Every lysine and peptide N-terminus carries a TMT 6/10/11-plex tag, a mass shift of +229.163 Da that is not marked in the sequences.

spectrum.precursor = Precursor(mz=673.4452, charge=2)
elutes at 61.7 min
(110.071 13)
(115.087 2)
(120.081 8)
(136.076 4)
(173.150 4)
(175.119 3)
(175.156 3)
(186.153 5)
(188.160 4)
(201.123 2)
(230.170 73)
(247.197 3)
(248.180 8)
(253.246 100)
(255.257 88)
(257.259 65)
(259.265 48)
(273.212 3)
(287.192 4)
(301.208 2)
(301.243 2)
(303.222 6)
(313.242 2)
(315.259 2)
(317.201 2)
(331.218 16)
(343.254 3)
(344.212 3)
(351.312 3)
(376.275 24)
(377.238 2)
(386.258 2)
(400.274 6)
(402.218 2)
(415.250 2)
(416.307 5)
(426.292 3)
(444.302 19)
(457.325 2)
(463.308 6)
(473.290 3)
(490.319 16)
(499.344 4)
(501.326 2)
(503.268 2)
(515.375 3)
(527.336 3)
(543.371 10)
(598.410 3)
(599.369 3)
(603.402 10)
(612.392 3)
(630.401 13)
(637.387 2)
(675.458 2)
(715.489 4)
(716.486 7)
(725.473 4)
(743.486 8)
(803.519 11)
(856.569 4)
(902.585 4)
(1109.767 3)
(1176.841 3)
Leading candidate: TLVSLINK
Match confidence: very strong
Modified residues: only the fixed ones
Elemental formula: C56[13C]8H114N12[15N]2O16
Precursor error: +0.9 ppm
Explained intensity: 36%
Backbone bonds with an ion: 7 of 7
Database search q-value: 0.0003
Order taken from the database: none
Annotation:
230.170  tag ion
303.222  a1
331.218  b1
376.275  y1
416.307  a2
426.292  b2-H2O
444.302  b2
473.290  y2-NH3
490.319  y2
515.375  a3
543.371  b3
603.402  y3
612.392  b4-H2O
630.401  b4
715.489  a5
716.486  y4
725.473  b5-H2O
743.486  b5
803.519  y5
856.569  b6
902.585  y6

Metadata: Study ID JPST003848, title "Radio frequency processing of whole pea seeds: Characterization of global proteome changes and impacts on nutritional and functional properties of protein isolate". The sample under study is from Lathyrus oleraceus subsp. oleraceus. The sample: material: seed protein isolate. enzyme=trypsin. The data come from Q Exactive.